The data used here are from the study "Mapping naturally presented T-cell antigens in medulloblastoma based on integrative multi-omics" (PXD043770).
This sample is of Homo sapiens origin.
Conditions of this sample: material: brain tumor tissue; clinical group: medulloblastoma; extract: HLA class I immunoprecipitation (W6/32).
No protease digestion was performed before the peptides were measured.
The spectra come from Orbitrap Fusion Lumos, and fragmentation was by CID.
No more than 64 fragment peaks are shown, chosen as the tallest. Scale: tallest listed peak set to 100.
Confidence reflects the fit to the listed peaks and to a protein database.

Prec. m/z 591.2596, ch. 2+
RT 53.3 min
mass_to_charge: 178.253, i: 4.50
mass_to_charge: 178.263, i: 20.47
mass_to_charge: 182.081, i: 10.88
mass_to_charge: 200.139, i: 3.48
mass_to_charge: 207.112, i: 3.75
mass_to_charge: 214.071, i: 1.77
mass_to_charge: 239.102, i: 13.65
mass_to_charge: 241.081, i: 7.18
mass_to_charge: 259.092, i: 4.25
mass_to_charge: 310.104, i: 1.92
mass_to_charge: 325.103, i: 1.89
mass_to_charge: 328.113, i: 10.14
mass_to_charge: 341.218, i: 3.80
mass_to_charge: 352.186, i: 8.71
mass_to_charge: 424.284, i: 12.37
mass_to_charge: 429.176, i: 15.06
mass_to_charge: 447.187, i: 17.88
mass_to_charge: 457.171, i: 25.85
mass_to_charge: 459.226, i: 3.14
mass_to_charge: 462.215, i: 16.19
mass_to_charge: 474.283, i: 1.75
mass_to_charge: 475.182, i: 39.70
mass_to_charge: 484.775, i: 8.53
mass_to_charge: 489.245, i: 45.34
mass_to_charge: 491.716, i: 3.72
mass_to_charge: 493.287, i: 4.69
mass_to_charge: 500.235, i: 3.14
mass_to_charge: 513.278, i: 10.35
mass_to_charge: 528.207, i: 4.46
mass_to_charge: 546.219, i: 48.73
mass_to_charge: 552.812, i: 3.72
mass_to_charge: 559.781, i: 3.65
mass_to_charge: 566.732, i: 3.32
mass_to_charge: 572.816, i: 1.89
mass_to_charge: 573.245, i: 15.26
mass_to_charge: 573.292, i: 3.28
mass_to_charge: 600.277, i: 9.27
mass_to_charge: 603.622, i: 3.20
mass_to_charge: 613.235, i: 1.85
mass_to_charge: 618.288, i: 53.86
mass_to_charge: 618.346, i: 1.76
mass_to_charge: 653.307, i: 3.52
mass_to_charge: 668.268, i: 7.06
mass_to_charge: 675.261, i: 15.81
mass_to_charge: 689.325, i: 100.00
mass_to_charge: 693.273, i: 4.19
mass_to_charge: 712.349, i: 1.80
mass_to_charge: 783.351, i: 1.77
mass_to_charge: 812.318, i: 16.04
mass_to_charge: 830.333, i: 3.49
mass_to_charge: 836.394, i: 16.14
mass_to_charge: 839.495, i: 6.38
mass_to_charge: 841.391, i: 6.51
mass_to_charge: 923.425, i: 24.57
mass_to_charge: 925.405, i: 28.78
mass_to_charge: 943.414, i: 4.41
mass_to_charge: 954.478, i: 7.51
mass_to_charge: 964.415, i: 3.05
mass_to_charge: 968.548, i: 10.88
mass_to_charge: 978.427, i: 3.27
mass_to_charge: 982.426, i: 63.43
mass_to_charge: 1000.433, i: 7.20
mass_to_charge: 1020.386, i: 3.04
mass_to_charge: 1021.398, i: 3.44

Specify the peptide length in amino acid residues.
Its length is 10 residues.

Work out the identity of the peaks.
182.081 = y1 +Y, 239.102 = y2 +G, 352.186 = y3 +L, 489.245 = y4 +H, 618.288 = y5 +E, 689.325 = y6 +A, 836.394 = y7 +F, 923.425 = y8 +S, 462.215 = y8++, 259.092 = b2 +EE, 693.273 = b6, 830.333 = b7 +H, 943.414 = b8 +L, 1000.433 = b9 +G, 600.277 = y5-H2O, 241.081 = b2-H2O, 328.113 = b3-H2O, 475.182 = b4-H2O, 546.219 = b5-H2O, 675.261 = b6-H2O, 812.318 = b7-H2O, 925.405 = b8-H2O, 982.426 = b9-H2O, 491.716 = b9-H2O++

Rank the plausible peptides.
{"EESFAEHLGY": "99%"}

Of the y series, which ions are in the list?
y1, y2, y3, y4, y5, y6, y7 and y8.

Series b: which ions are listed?
b2, b6, b7, b8 and b9.